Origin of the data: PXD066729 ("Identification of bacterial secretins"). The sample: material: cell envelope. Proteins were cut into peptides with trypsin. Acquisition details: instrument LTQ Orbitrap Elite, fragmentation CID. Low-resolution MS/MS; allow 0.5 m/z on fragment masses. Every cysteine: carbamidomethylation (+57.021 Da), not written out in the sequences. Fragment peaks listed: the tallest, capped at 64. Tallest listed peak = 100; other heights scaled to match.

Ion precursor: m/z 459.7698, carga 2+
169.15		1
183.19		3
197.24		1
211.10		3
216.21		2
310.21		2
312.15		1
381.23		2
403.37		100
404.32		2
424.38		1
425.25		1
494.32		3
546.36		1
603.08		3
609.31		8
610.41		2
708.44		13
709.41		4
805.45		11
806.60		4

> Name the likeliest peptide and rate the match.
[Gln->pyro-Glu]-QVTLIAYK
Conf.: high
Other contenders: -

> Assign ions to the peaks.
310.21 y2, 381.23 y3, 494.32 y4, 708.44 y6, 211.10 b2, 312.15 b3, 425.25 b4, 609.31 b6, 183.19 a2, 610.41 b6 isotope, 709.41 y6 isotope

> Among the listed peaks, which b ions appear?
b2, b3, b4 and b6.